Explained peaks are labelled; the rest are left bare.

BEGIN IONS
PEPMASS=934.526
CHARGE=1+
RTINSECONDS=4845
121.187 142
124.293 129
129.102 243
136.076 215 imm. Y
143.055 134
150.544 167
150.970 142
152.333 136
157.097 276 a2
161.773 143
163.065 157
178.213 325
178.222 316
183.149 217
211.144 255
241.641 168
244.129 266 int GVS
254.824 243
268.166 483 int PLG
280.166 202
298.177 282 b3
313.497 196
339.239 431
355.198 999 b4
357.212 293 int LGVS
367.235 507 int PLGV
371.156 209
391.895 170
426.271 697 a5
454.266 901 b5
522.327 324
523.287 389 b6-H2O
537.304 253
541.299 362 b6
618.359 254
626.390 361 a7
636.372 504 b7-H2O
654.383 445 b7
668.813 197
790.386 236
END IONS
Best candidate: SPLGVSLVY
Match probability: 0.99
Theoretical neutral mass: 933.5171 Da; Explained intensity: 56%; Bond coverage: 5 of 8; Organism: Homo sapiens; Precursor neutral mass: 933.519 Da; Order taken from the database: S1-L3, V8-Y9

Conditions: Sample species: Homo sapiens. Experimental condition: extract: HLA-I bound peptides (immunoprecipitation). Peptides analyzed as is, no protease digest. Which instrument and fragmentation? Orbitrap Fusion Lumos and HCD.